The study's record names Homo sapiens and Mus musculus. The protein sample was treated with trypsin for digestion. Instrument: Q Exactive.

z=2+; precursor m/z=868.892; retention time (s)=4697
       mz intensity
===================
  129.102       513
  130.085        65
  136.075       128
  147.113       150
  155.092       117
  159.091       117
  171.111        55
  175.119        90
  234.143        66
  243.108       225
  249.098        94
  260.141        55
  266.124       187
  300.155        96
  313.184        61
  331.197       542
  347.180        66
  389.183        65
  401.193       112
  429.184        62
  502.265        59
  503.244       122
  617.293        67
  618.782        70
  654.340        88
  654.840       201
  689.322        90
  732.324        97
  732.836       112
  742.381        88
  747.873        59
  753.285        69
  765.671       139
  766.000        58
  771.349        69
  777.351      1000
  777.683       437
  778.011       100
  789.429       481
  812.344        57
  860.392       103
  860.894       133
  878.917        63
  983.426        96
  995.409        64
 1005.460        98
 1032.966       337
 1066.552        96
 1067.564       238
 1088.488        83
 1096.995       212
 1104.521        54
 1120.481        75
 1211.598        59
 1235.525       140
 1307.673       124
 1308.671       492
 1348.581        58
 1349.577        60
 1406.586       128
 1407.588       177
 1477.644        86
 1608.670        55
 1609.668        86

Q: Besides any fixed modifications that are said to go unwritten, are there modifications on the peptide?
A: No modifications to list.

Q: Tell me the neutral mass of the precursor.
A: Multiplying (m/z − 1.00728) by 2 gives a neutral mass of 1735.769 Da.

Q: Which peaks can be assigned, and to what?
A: y1 = 147.113, y2 = 234.143, y3 = 331.197, y5 = 503.244, y6 = 689.322, y10 = 1005.460, y11 = 1120.481, y12 = 1235.525, y13 = 1348.581, y14 = 1477.644, y15 = 1608.670, b2 = 260.141, b3 = 389.183, b4 = 502.265, b5 = 617.293, b6 = 732.324, b13 = 1406.586, y1-H2O = 129.102, y1-NH3 = 130.085, y3-H2O = 313.184, p-NH3++ = 860.392, Imm-W = 159.091, p-NH3++ M+1 = 860.894, y13 M+1 = 1349.577, b13 M+1 = 1407.588, y15 M+1 = 1609.668

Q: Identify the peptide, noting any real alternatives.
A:
1. KMEIDDGTSAWGDPSK, probability 99%

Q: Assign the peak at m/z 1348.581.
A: The peak at m/z 1348.581 belongs to y13, i.e. the last 13 residues (IDDGTSAWGDPSK), charge 1+.

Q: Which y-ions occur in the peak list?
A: y1, y2, y3, y5, y6, y10, y11, y12, y13, y14 and y15.

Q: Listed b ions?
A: b2, b3, b4, b5, b6 and b13.

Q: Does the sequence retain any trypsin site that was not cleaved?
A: 1 altogether: after K1.